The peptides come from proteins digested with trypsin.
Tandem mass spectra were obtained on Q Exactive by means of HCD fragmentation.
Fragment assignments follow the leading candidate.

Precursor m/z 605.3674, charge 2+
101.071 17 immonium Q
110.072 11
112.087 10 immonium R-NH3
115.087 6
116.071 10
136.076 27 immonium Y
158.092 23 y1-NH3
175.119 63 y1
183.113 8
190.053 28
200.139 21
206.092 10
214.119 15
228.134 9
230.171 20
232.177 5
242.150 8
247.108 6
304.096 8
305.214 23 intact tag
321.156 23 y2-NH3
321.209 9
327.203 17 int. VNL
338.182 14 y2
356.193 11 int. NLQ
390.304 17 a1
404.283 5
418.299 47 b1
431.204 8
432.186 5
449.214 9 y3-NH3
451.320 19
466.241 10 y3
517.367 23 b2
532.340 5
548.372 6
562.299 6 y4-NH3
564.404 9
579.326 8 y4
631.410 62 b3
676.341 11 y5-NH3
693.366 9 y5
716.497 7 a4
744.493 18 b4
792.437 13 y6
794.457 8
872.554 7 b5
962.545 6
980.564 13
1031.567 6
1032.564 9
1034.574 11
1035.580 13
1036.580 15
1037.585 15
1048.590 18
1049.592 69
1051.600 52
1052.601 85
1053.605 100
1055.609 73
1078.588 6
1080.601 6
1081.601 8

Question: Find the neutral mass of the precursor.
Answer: (m/z − 1.00728) × 2 = 1208.720 Da.

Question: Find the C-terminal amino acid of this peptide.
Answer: Arginine (R).

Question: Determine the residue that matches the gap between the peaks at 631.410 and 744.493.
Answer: Peak-to-peak difference 113.083; matches leucine or isoleucine (L/I), residue mass 113.084.

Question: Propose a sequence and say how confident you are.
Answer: [TMTpro]-LVNLQYR [99%]

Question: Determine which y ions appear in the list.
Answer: y1, y2, y3, y4, y5 and y6.

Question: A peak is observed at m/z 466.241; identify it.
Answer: That's y3 at m/z 466.241, in other words the last 3 residues (QYR), charge 1+.

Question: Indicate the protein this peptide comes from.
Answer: Lysosomal protective protein (CTSA, P10619), residues 365 to 371.

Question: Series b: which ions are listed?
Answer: b1, b2, b3, b4 and b5.